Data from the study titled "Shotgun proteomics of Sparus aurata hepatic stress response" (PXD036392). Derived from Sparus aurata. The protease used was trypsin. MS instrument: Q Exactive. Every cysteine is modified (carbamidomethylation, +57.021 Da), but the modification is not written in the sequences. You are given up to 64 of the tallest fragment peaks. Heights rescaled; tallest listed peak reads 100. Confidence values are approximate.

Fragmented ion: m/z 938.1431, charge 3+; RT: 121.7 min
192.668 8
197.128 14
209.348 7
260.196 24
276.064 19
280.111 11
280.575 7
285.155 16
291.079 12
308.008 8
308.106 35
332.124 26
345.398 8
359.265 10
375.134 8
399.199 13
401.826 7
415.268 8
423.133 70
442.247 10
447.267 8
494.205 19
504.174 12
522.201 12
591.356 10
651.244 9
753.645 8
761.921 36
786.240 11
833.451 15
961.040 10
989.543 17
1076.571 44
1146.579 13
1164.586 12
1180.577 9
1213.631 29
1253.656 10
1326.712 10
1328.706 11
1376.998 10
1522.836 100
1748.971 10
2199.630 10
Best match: FCDVEQNLNGIPVLHSGVQNMTVLK
Probability correct: 99%
Chemical formula: C122H198N34O38S2
Theoretical neutral mass: 2811.4048 Da
Protein's organism: Sparus aurata
Precursor neutral mass: 2811.407 Da
Peak labels: int(PV) = 197.13; y2 = 260.20; int(CD) = 276.06; a2 = 280.11; int(LNG) = 285.16; b2 = 308.11; y3 = 359.27; int(CDV) = 375.13; int(NLNG) = 399.20; b3 = 423.13; int(PVLH) = 447.27; a4 = 494.21; int(CDVE) = 504.17; b4 = 522.20; y5 = 591.36; b5 = 651.24; y14²⁺ = 761.92; y7 = 833.45; y9 = 989.54; y10 = 1076.57; y11 = 1213.63; y12 = 1326.71; y14 = 1522.84